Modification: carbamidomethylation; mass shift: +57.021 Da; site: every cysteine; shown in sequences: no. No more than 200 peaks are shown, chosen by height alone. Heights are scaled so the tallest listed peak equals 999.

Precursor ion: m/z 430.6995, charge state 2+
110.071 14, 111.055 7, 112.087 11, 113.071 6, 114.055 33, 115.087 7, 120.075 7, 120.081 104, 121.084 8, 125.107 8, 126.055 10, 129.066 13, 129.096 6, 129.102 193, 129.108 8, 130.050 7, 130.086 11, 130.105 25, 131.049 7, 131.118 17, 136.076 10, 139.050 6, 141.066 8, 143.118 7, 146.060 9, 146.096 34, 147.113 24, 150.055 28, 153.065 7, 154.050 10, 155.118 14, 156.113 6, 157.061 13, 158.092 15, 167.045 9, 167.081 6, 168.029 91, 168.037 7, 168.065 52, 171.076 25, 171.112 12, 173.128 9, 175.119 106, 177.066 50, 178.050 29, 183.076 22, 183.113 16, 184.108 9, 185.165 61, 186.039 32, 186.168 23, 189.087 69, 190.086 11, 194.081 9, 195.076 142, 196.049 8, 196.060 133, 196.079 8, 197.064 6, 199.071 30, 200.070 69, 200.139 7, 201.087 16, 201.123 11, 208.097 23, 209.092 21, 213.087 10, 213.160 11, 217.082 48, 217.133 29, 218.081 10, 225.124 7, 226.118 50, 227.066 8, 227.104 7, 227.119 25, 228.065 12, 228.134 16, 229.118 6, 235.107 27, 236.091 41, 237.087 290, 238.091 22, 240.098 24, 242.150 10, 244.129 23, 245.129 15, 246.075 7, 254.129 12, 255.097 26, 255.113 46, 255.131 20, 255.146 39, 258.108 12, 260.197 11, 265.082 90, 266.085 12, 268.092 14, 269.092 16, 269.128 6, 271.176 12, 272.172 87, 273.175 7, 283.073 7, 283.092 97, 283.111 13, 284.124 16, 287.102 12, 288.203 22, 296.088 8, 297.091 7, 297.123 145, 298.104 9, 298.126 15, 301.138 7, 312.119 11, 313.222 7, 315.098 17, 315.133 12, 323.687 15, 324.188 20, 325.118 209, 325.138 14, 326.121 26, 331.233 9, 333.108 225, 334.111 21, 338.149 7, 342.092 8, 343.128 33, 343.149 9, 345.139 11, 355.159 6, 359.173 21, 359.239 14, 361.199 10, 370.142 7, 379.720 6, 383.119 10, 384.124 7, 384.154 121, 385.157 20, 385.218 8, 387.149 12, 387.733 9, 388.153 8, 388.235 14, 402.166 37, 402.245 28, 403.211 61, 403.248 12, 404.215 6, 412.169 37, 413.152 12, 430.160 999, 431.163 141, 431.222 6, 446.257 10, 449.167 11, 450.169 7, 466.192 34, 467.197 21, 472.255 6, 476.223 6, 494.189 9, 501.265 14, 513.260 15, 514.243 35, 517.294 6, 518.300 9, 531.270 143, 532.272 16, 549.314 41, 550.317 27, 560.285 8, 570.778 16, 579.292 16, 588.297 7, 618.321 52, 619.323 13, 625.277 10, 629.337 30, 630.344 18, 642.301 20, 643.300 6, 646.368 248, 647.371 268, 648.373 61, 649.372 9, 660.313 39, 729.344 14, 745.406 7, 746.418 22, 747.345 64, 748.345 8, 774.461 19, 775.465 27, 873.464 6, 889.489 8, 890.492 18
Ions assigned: no ion series assigned
Putative IDs: none found
Precursor neutral mass: 859.384 Da

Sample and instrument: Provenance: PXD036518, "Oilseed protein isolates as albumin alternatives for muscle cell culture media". The sample: organism: Glycine max; material: soybean protein isolate; extract: alkaline extraction, acid precipitation, soluble at pH 7.2, ultrafiltration 3 kDa. The enzyme used for digestion was trypsin. These are HCD spectra acquired on Orbitrap Exploris 480.